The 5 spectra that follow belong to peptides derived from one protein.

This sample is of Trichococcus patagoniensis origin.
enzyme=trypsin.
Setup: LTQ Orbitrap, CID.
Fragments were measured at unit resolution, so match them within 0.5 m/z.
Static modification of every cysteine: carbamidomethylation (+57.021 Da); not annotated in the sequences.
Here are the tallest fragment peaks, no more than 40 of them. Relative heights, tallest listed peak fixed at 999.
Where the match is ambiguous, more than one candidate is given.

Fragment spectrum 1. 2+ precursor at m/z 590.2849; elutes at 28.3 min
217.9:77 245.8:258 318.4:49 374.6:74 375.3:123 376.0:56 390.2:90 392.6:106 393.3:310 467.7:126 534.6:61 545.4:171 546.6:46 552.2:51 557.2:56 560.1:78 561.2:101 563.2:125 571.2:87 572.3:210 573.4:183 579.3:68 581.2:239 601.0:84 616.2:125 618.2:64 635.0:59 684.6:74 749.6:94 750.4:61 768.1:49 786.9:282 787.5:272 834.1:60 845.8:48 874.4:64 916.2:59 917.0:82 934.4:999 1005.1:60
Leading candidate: NMFGNADLAAR
ID confidence: almost certain
Annotation: y9 934.4 | b3 393.3 | y8 787.5 | b2 or y2 245.8 | precursor-H2O++ 581.2 | y5 545.4 | y9++ 467.7 | y6 616.2 | a2 217.9 | b6-NH3 618.2 | b6 635.0 | b3-NH3 376.0

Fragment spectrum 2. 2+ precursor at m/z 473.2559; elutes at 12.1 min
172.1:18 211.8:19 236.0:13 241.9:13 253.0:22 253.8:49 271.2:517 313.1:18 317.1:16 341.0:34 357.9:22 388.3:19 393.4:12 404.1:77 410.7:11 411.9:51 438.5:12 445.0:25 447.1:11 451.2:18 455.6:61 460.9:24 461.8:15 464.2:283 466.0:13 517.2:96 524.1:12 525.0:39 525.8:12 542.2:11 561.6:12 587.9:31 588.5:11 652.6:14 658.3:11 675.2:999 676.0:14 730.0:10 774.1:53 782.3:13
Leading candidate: NGVSAIQEK
ID confidence: almost certain
Annotation: y6 675.2 | b3 271.2 | precursor-H2O++ 464.2 | y4 517.2 | y3 404.1 | y7 774.1 | b5-NH3 411.9 | b3-NH3 253.8 | b6-NH3 525.0 | b4-NH3 341.0 | b4 357.9 | b3-H2O 253.0 | y6 isotope 676.0 | b6-NH3 isotope 525.8

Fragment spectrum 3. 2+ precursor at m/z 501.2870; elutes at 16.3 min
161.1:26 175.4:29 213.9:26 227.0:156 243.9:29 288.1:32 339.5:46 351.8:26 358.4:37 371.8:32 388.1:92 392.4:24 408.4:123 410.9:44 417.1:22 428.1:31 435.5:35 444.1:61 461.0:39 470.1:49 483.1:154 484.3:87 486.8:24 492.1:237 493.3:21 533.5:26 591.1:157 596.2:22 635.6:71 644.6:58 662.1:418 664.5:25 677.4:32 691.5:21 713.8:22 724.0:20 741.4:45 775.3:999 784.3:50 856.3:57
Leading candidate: LIIASNENK
ID confidence: almost certain
Annotation: y7 775.3 | y6 662.1 | precursor-H2O++ 492.1 | y5 591.1 | b2 227.0 | y7++ 388.1 | b7 741.4

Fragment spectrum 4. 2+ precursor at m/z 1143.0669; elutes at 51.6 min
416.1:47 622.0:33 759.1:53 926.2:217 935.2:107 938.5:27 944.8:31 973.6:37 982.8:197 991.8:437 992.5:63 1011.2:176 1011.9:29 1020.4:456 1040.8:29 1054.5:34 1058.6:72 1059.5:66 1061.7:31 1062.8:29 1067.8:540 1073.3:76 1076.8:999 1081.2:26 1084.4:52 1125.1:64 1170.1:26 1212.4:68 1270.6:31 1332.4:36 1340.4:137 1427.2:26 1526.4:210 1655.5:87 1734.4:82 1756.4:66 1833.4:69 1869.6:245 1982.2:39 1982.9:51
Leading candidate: HNTVVASDEMQQSVETILGLN
ID confidence: almost certain
Annotation: b20++ 1076.8 | b20-H2O++ 1067.8 | b19++ 1020.4 | b18++ 991.8 | b17 1869.6 | b17-H2O++ 926.2 | b14 1526.4 | b18-H2O++ 982.8 | b19-H2O++ 1011.2 | b12 1340.4 | b9-H2O 935.2 | b15 1655.5 | y16 1734.4 | y10 1073.3 | b11 1212.4 | b16 1756.4 | y7 759.1 | b10 1084.4 | b18 1982.9 | y4 416.1 | y12 1332.4 | b6 622.0 | b13 1427.2

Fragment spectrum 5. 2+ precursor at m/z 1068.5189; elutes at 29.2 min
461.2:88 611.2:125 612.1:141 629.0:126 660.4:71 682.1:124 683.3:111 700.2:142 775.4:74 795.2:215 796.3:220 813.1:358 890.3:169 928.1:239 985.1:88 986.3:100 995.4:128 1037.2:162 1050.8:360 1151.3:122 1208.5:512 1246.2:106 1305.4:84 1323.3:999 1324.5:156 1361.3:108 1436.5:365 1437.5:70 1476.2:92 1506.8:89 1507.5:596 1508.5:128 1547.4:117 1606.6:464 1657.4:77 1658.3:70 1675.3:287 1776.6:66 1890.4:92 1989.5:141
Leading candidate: GANTSVVAIDGNFDDAQTNVK
ID confidence: almost certain
Annotation: y12 1323.3 | y14 1507.5 | y11 1208.5 | y15 1606.6 | y13 1436.5 | b9 813.1 | b17 1675.3 | b10 928.1 | b9-NH3 796.3 | b9-H2O 795.2 | y8 890.3 | y9 1037.2 | y12 isotope 1324.5 | b8 700.2 | b7-NH3 612.1 | b20 1989.5 | y14 isotope 1508.5 | y19-H2O++ 995.4 | b7 629.0 | b7-H2O 611.2 | b8-H2O 682.1 | y10 1151.3 | b16 1547.4 | b14 1361.3 | b13 1246.2 | b19 1890.4 | b15 1476.2 | b11 985.1 | y4 461.2 | y12-H2O 1305.4 | b17-H2O 1657.4 | y7 775.4 | y6 660.4 | y13 isotope 1437.5 | b17-H2O isotope 1658.3 | b18 1776.6

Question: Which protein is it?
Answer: Threonine synthase (C8U37_11926, A0A2T5IDU3).

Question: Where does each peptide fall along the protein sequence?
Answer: NGVSAIQEK (168-176), GANTSVVAIDGNFDDAQTNVK (183-203), NMFGNADLAAR (204-214), LIIASNENK (287-295), HNTVVASDEMQQSVETILGLN (475-495).

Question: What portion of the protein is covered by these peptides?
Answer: Coverage by residue: 71 of 495 (14%).